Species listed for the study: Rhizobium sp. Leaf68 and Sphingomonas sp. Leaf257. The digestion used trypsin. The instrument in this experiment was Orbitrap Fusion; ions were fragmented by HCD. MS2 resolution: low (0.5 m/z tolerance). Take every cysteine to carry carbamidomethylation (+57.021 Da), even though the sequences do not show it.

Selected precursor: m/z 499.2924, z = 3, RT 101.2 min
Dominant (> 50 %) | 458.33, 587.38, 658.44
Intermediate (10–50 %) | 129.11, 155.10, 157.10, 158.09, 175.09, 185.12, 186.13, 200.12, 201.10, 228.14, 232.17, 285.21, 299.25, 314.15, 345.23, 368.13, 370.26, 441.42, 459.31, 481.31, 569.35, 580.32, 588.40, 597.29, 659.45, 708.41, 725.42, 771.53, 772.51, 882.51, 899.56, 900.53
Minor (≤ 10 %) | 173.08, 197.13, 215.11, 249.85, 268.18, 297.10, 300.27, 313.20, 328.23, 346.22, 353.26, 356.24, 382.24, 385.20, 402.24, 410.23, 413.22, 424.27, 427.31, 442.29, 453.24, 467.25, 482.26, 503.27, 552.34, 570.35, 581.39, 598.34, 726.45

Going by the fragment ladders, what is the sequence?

Precursor m/z 499.2924, charge 3+, neutral mass 1494.855 Da.

The y series goes from the C-terminus, and its starting value is water plus a proton (19.018):
y1 175.09: +156.07 = R
y2 232.17: +57.08 = G
y3 345.23: +113.06 = L/I
y4 458.33: +113.10 = L/I
y5 587.38: +129.05 = E
y6 658.44: +71.06 = A
y7 771.53: +113.09 = L/I
y8 899.56: +128.03 = K/Q
Last y ion to whole peptide (MH+): 596.30 = residues left unassigned

b series (read from the N-terminus; start 1.007, a proton):
b(n) 129.11: +128.10 = a gap that fits K/Q, or A + G (order open)
b(n) 200.12: +71.01 = A
b(n) 313.20: +113.08 = L/I
b(n) 427.31: +114.11 = N
b(n) 597.29: +169.98 = a gap that fits A + V, or G + L/I (order open)
b(n) 725.42: +128.13 = K/Q

Reading, N- to C-terminus: <128.10>ALN<169.98>(K/Q)LAELLGR (unresolved stretches are given as masses). Each L may be isoleucine.

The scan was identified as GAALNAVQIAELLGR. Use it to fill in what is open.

128.10: GA, 128.059 by calculation
169.98: AV, 170.106 by calculation
Calculated mass 1494.852 Da; observed 1494.855 Da.

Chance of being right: 99%
Peak identities:
b2 129.11
y1-H2O or b4++ 157.10
y1 175.09
b3 200.12
y2-NH3 215.11
y2 232.17
b7++ 299.25
b4 313.20
y3-NH3 328.23
y3 345.23
b5-NH3 410.23
b5 427.31
y4 458.33
y4 isotope 459.31
b6-NH3 481.31
b6-NH3 isotope 482.26
y5-H2O 569.35
y5 587.38
y5 isotope 588.40
b7 597.29
b7 isotope 598.34
y6 658.44
y6 isotope 659.45
b8-NH3 708.41
b8 725.42
y7 771.53
y7 isotope 772.51
y8-NH3 882.51
y8 899.56
y8 isotope 900.53